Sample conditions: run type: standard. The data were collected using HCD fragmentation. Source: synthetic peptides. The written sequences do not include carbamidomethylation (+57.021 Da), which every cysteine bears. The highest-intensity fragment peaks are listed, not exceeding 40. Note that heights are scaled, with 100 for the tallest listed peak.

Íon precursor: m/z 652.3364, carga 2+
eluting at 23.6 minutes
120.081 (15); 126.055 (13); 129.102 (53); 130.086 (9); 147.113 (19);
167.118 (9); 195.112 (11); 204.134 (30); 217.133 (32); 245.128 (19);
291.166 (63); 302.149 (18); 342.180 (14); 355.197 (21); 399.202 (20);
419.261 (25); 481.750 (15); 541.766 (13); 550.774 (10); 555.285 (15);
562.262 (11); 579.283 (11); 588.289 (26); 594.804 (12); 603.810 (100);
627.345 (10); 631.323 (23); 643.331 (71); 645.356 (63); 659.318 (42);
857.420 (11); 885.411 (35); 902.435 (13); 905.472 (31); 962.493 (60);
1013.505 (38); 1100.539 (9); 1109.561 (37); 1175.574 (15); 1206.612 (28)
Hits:
- PPFGPYPEKSGK (almost certain, 99%)
PTMs: none
Molecular formula: C62H90N14O17
Calculated monoisotopic mass: 1302.6608 Da
Intensity explained: 94%
Bonds covered: 9 of 11
Measured neutral mass: 1302.658 Da
Order not fixed by the main ion series: P5-Y6, P7-E8
Ion assignments: 120.081 -> immonium F; 129.102 -> y1-H2O; 130.086 -> y1-NH3; 147.113 -> y1; 167.118 -> a2; 195.112 -> b2; 204.134 -> y2; 217.133 -> PF-CO internal; 245.128 -> PF internal; 291.166 -> y3; 302.149 -> PFG internal; 342.180 -> b3; 355.197 -> PEK internal; 399.202 -> b4; 419.261 -> y4; 481.750 -> y9++; 541.766 -> b10-H2O++; 550.774 -> b10++; 555.285 -> y10++; 562.262 -> PFGPY internal; 579.283 -> b11++; 594.804 -> y11-H2O++; 603.810 -> y11++; 627.345 -> y6-H2O; 631.323 -> a6; 643.331 -> precursor-H2O++; 645.356 -> y6; 659.318 -> b6; 857.420 -> a8; 885.411 -> b8; 905.472 -> y8; 962.493 -> y9; 1013.505 -> b9; 1100.539 -> b10; 1109.561 -> y10; 1206.612 -> y11